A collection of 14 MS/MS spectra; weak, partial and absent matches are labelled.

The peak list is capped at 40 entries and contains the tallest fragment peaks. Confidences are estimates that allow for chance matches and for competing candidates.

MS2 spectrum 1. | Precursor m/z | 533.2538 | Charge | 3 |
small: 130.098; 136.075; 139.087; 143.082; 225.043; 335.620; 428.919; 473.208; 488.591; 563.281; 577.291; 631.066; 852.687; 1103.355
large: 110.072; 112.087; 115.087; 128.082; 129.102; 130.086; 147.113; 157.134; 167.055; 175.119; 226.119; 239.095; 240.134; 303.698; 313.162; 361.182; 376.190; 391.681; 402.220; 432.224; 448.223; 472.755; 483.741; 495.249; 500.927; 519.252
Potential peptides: not identified
Measured neutral mass: 1596.740 Da

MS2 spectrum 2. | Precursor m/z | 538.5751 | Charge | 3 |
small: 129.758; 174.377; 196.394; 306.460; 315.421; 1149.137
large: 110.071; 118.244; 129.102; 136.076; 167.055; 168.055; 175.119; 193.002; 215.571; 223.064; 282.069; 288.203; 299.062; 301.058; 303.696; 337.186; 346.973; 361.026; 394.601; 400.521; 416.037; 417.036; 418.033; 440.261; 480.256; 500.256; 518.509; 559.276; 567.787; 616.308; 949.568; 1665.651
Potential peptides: no confident match
Measured neutral mass: 1612.703 Da

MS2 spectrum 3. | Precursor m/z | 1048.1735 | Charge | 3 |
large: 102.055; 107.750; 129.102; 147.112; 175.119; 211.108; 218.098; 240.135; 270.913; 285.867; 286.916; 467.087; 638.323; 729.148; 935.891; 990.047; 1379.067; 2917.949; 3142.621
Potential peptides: no confident match
Measured neutral mass: 3141.499 Da

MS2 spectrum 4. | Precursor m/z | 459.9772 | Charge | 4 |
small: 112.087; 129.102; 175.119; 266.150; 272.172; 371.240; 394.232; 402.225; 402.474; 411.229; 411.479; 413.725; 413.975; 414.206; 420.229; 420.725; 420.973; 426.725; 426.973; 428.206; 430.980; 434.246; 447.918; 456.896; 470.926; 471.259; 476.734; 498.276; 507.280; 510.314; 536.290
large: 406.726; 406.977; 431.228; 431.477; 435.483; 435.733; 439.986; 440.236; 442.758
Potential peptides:
1. DGRS[Phospho]ATREPPYRVPR: 60%
2. DGRSAT[Phospho]REPPYRVPR: 40%
From protein: Matrin-3 (MATR3, P43243); Species: Homo sapiens; Measured neutral mass: 1835.880 Da
Identified fragments (first sequence):
112.087 → immonium R-NH3
175.119 → y1
272.172 → y2
371.240 → y3
394.232 → y6^2
428.206 → b8-H3PO4^2
431.228 → y14^4
431.477 → y14^4 iso1
434.246 → y7-NH3^2
435.483 → parent-H3PO4^4
435.733 → parent-H3PO4^4 iso1
442.758 → y7^2
447.918 → y11^3
476.734 → b9-H3PO4^2
498.276 → y8-H2O^2
507.280 → y8^2
510.314 → y4-NH3

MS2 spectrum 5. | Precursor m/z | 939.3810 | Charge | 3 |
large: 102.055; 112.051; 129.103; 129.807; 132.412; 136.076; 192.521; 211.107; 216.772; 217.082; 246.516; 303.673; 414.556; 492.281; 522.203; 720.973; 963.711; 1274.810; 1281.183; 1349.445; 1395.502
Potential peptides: unknown
Measured neutral mass: 2815.121 Da

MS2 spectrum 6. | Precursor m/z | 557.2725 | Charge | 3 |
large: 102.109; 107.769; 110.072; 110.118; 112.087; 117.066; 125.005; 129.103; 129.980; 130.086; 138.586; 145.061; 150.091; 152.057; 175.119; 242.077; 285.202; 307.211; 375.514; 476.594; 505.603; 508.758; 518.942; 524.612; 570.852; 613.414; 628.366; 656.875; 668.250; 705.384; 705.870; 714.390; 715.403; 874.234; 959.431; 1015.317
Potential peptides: unknown
Measured neutral mass: 1668.796 Da

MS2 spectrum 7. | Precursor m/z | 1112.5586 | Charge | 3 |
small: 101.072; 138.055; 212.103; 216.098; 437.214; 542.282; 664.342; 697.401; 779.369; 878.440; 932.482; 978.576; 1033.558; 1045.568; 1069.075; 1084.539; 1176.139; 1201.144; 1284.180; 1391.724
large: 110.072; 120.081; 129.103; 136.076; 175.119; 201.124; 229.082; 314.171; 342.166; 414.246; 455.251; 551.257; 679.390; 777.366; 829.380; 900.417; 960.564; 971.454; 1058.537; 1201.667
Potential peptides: unassigned
Measured neutral mass: 3334.654 Da

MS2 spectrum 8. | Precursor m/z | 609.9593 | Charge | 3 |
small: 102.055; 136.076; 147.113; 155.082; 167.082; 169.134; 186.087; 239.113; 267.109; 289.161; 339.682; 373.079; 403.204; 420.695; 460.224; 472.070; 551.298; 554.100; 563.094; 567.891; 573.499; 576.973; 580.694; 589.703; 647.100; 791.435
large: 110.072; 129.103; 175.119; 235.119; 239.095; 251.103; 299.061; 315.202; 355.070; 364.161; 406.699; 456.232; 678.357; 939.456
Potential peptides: unknown
Measured neutral mass: 1826.856 Da

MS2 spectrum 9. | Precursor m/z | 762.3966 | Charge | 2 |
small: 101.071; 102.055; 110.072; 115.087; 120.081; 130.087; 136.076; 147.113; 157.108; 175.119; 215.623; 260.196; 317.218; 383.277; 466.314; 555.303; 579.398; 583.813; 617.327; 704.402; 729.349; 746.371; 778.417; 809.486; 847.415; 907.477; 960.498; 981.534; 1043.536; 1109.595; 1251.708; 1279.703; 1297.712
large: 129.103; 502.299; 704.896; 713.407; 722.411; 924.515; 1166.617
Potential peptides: no confident match
Measured neutral mass: 1522.779 Da

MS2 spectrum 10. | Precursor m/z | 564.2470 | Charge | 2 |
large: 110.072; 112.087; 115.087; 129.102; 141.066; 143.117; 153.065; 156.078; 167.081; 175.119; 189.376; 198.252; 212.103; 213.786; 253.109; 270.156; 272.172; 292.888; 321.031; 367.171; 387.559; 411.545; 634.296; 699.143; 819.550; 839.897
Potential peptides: unidentified
Measured neutral mass: 1126.479 Da

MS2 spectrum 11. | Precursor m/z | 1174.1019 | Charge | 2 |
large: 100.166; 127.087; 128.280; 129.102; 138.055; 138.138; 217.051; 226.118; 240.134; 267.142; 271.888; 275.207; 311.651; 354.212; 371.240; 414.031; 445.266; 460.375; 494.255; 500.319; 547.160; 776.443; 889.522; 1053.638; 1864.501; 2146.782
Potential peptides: no peptide assigned
Measured neutral mass: 2346.189 Da

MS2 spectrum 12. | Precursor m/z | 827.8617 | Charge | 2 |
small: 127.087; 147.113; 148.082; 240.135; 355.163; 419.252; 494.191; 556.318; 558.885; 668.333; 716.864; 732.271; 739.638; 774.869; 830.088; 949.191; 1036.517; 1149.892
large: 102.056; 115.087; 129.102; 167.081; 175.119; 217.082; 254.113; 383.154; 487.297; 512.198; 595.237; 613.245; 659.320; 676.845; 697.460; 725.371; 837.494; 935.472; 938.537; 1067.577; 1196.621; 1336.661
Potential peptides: not identified
Measured neutral mass: 1653.709 Da

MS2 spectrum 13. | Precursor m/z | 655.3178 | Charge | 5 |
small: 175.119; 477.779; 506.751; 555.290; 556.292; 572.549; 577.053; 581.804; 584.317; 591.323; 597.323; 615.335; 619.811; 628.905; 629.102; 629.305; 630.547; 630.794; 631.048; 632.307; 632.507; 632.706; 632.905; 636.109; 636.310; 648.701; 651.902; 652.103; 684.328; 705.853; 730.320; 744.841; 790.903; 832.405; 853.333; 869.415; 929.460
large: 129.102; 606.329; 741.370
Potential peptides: no confident match
Measured neutral mass: 3271.553 Da

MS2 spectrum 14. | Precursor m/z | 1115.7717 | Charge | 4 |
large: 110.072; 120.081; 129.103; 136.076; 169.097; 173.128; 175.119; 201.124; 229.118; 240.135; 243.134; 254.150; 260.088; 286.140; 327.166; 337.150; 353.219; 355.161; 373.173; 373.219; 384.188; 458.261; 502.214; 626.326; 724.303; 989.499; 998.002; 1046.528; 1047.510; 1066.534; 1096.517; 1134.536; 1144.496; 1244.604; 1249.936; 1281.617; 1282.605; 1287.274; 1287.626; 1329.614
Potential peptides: not identified
Measured neutral mass: 4459.058 Da

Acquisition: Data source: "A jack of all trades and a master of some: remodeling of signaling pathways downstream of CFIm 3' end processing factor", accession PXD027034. Sample: Homo sapiens. MS instrument: Q Exactive HF.